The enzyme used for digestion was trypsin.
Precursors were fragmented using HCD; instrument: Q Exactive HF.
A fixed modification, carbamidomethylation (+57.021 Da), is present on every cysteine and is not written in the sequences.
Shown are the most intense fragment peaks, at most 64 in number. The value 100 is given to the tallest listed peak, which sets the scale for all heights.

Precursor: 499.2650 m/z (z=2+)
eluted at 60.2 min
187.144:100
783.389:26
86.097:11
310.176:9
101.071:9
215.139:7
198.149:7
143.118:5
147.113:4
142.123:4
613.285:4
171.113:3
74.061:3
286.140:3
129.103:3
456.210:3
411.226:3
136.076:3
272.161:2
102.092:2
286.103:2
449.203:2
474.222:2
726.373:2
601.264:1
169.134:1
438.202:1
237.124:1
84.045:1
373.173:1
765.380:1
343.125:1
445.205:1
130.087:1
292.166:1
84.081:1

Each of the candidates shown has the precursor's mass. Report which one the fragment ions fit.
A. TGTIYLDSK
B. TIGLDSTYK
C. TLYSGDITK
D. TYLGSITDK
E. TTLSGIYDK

Best fit: B
b and y ion matches: 1 for A, 8 for B, 3 for C, 1 for D and 1 for E.

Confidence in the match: 99%
Fragment assignments: 74.061 [a1], 84.081 [K-NH3 immonium], 86.097 [L/I immonium], 129.103 [y1-H2O], 130.087 [y1-NH3], 136.076 [Y immonium], 143.118 [internal IG-CO], 147.113 [y1], 171.113 [internal IG], 187.144 [a2], 215.139 [b2], 272.161 [b3], 286.140 [internal GLD], 292.166 [y2-H2O], 310.176 [y2], 373.173 [internal GLDS], 411.226 [y3], 613.285 [y5], 726.373 [y6], 765.380 [y7-H2O], 783.389 [y7]